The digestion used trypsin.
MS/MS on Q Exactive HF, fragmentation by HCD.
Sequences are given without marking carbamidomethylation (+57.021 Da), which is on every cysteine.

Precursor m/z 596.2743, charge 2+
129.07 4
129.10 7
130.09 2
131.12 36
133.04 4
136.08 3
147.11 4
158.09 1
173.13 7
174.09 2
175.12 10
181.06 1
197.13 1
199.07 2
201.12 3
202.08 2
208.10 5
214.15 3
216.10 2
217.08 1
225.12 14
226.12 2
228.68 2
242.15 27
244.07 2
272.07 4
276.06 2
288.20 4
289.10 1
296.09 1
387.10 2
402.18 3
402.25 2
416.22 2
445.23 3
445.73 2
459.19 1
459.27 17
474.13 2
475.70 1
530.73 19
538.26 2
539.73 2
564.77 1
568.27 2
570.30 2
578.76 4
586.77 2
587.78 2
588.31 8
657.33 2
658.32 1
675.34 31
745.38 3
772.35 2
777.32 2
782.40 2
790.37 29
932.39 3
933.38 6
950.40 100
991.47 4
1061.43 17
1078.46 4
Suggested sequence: LQCDSEGNLR [99%]
Modifications: only the fixed ones | Calculated mass: 1190.5350 Da | Precursor error: -0.8 ppm | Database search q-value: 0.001 | Neutral mass: 1190.534 Da | Order taken from the database: none
Ion assignments:
129.07 4 ?
129.10 7 ?
130.09 2 ?
131.12 36 ?
133.04 4 immonium C(cam)
136.08 3 ?
147.11 4 ?
158.09 1 y1-NH3
173.13 7 ?
174.09 2 ?
175.12 10 y1
181.06 1 ?
197.13 1 ?
199.07 2 internal SE-H2O
201.12 3 ?
202.08 2 ?
208.10 5 ?
214.15 3 a2
216.10 2 ?
217.08 1 internal SE
225.12 14 b2-NH3
226.12 2 ?
228.68 2 ?
242.15 27 b2
244.07 2 ?
272.07 4 ?
276.06 2 internal CD
288.20 4 y2
289.10 1 internal QC
296.09 1 ?
387.10 2 ?
402.18 3 b3
402.25 2 y3
416.22 2 ?
445.23 3 ?
445.73 2 ?
459.19 1 ?
459.27 17 y4
474.13 2 ?
475.70 1 y8++
530.73 19 y9-H2O++
538.26 2 ?
539.73 2 y9++
564.77 1 ?
568.27 2 ?
570.30 2 y5-H2O
578.76 4 ?
586.77 2 ?
587.78 2 ?
588.31 8 y5
657.33 2 y6-H2O
658.32 1 y6-NH3
675.34 31 y6
745.38 3 ?
772.35 2 y7-H2O
777.32 2 ?
782.40 2 ?
790.37 29 y7
932.39 3 y8-H2O
933.38 6 y8-NH3
950.40 100 y8
991.47 4 ?
1061.43 17 y9-NH3
1078.46 4 y9